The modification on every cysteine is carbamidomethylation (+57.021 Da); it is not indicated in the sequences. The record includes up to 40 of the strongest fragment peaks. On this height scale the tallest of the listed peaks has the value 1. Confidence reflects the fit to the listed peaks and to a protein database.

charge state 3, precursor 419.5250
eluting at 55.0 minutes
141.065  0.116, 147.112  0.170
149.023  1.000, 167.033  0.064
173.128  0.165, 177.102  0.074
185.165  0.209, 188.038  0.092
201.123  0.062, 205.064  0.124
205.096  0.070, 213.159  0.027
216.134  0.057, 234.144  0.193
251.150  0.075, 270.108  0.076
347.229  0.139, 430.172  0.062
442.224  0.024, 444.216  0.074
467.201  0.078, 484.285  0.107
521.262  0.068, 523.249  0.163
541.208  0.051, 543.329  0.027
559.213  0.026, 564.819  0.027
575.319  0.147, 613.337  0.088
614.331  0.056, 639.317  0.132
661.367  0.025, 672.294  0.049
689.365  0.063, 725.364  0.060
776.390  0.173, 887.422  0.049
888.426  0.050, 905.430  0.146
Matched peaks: 147.112 y1+, 177.102 a2+, 205.096 b2+, 216.134 y2-H2O+, 234.144 y2+, 347.229 y3+, 430.172 internal YEH, 444.216 y7-H2O++, 484.285 y4+, 559.213 internal EYEH, 776.390 y6+, 887.422 y7-H2O+, 888.426 y7-H2O+ M+1, 905.430 y7+
Proposed sequence: FGM(ox)EYEHLSK, almost certain
Modifications: oxidation on M3
Elemental formula: C56H81N13O18S
Calculated monoisotopic mass: 1255.5543 Da
Intensity explained: 31%
Backbone bonds with an ion: 7 of 9
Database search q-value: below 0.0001
Residues whose order the peaks leave open: F1-G2, Y5-E6

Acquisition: Conditions of this sample: organism: Bdellovibrio bacteriovorus; material: cells; extract: whole cell extract; method: Q Exactive, HCD, 120 min gradient. Proteolysis was carried out with trypsin. Fragmentation = HCD.